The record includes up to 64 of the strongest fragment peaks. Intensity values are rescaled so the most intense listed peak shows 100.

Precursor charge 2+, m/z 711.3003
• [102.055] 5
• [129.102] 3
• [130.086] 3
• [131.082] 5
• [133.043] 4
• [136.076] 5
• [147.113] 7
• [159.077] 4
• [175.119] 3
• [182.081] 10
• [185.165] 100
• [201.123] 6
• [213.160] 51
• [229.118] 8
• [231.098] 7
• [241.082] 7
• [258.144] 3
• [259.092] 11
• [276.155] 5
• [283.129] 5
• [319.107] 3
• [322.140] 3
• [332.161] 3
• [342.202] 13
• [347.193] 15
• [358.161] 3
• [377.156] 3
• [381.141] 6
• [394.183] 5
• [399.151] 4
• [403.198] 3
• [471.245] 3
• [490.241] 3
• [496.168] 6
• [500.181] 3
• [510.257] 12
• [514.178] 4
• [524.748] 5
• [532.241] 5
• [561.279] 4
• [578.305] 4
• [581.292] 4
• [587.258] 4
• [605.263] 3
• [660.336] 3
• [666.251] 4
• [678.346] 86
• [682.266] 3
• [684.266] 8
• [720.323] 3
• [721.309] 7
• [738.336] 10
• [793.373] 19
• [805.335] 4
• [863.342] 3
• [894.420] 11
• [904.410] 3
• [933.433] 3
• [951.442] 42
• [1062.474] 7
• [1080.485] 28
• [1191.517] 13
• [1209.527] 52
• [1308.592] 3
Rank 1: QQHIAC[+57.0215]PSC[+57.0215]GTY (confidence 90%)
Mods: carbamidomethylation on C6 and carbamidomethylation on C9; Molecular formula: C58H88N18O20S2; Precursor error: -0.2 ppm; Share of listed intensity explained: 12%; Precursor neutral mass: 1420.586 Da; Peptide ends: one end was not made by the enzyme
Annotated peaks:
133.043,Imm-C(cam)
136.076,Imm-Y
182.081,y1
283.129,y2
322.140,y3-H2O
377.156,b3-NH3
394.183,b3
490.241,b4-NH3
500.181,y4
561.279,b5-NH3
578.305,b5
666.251,y6-H2O
684.266,y6
720.323,b6-H2O
721.309,b6-NH3
738.336,b6
904.410,b8-H2O

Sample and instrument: Digestion was done with trypsin. Instrument: Orbitrap Exploris 480, HCD.